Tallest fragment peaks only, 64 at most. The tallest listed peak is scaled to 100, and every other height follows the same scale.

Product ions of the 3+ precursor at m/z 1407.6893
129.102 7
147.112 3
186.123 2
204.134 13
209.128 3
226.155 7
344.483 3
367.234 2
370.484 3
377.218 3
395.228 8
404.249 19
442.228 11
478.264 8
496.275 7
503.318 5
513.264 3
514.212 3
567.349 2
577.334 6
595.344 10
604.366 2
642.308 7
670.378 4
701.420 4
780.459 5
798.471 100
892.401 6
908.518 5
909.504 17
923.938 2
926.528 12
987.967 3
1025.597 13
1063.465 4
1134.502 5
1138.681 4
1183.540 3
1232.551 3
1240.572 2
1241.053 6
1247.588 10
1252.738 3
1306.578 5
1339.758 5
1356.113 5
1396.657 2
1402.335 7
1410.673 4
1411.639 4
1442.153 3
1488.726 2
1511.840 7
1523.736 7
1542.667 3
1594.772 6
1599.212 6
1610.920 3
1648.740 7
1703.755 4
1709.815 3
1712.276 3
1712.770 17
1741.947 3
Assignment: KPTDAESYGNAIYIANHQNNYDMVTASNIVQPPTVTVGK, probability 99%
Modified residues: none | Formula: C184H286N50O62S | Intensity explained: 73% | Cleavages seen: 25 of 38 | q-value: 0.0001 | Protein match: 1-acyl-sn-glycerol-3-phosphate acyltransferase (plsC, P26647) | Position in protein: 57-95
Fragment matches: 129.10 y1-H2O | 147.11 y1 | 186.12 y2-H2O | 204.13 y2 | 209.13 b2-NH3 | 226.16 b2 | 395.23 internal-PPTV | 404.25 y4 | 442.23 b4 | 496.28 internal-PPTVT | 503.32 y5 | 513.26 b5 | 514.21 internal-PTDAE | 595.34 internal-PPTVTV | 604.37 y6 | 642.31 b6 | 670.38 y13++ | 701.42 y7 | 780.46 y8-H2O | 798.47 y8 | 892.40 b8 | 908.52 y9-H2O | 909.50 y9-NH3 | 926.53 y9 | 1025.60 y10 | 1063.47 b10 | 1134.50 b11 | 1138.68 y11 | 1247.59 b12 | 1252.74 y12 | 1339.76 y13 | 1511.84 y15 | 1523.74 b14 | 1594.77 b15 | 1610.92 y16 | 1741.95 y17

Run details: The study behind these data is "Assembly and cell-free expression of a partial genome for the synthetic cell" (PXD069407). Recorded for this sample: material: cell-free expression reaction (PURE system); time: 16 h at 37 °C; extract: tryptic digest. The sample was digested using trypsin. Which instrument? Q Exactive.